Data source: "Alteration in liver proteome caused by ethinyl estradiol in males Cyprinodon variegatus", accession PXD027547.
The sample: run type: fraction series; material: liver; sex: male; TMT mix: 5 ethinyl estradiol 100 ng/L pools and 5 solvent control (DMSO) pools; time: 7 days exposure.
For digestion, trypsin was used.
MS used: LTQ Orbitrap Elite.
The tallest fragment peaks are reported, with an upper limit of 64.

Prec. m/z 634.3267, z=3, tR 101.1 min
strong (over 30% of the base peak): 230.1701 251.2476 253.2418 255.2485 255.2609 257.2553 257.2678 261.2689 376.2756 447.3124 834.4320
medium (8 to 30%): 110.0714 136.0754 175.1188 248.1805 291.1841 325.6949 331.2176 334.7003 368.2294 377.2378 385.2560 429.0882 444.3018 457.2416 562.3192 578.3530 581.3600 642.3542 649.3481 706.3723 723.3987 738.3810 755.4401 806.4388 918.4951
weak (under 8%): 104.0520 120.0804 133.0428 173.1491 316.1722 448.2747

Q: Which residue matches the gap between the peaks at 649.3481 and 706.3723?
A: The spacing of 57.0242 matches glycine (G), whose residue mass is 57.0215.

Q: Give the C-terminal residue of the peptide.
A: Lysine, K.

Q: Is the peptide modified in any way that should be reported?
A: Yes; a TMT 6/10/11-plex tag on the N-terminus, carbamidomethylation on C11 and a TMT 6/10/11-plex tag on K14.

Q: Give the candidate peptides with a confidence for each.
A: {"[+229.1629]-FAGGSGQISEC[+57.0215]MAK[+229.1629]": "99%"}

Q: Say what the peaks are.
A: [(104.0520, "Imm-M"), (120.0804, "Imm-F"), (133.0428, "Imm-C(cam)"), (230.1701, "whole tag"), (376.2756, "y1"), (377.2378, "b1"), (447.3124, "y2"), (448.2747, "b2"), (562.3192, "b4"), (578.3530, "y3"), (649.3481, "b5"), (706.3723, "b6"), (738.3810, "y4"), (806.4388, "a7"), (834.4320, "b7")]

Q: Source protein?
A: Amine oxidase (A0A3Q2DHG4), residues 190 to 203.

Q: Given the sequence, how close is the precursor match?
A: That is an error of -0.3 ppm, since the calculated m/z is 634.3269.

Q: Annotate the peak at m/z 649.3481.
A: The annotation at m/z 649.3481 is b5, which stands for the first 5 residues (FAGGS), charge 1+.

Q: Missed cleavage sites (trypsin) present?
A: Missed sites: 0.